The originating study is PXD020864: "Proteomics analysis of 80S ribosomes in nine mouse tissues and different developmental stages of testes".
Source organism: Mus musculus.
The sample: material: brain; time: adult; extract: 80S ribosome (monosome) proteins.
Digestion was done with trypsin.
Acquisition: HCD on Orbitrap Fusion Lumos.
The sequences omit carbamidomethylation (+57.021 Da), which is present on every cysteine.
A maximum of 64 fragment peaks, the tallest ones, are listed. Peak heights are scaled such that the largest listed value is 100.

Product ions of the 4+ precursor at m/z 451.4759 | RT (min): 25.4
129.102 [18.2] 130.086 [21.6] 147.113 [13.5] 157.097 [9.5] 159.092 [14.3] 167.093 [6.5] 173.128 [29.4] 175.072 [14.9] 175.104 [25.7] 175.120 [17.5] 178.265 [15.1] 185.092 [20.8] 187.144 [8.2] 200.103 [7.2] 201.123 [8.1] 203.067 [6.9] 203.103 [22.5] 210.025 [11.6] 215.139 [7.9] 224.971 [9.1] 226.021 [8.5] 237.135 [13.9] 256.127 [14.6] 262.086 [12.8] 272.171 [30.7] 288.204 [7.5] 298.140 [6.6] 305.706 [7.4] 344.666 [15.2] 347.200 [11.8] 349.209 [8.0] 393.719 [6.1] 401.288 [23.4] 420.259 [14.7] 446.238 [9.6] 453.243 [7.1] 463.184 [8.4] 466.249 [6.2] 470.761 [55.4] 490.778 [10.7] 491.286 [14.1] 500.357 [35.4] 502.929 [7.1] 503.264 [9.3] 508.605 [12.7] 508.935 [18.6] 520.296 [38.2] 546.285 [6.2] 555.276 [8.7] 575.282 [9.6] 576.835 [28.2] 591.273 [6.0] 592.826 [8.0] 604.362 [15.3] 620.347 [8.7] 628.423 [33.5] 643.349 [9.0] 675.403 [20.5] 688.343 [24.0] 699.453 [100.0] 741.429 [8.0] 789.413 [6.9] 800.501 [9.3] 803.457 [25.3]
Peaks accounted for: 129.102 is y1-H2O; 130.086 is y1-NH3; 147.113 is y1; 159.092 is imm W; 262.086 is b2; 349.209 is y3; 490.778 is y9-H2O(2+); 491.286 is y5; 592.826 is y10(2+); 643.349 is y11(2+); 741.429 is y7
Best hit: TCQQTWEKLHAATTK
Reliability: secure
Could also be: -
Calculated monoisotopic mass: 1801.8781 Da
Mass error: -2.0 ppm
Explained intensity: 13%
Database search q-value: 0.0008
Observed mass: 1801.874 Da
Looks chimeric with: TTAQVLIR (2+, m/z 451.28): 175.120 is y1; 203.103 is b2; 288.204 is y2; 401.288 is y3; 500.357 is y4; 699.453 is y6; 800.501 is y7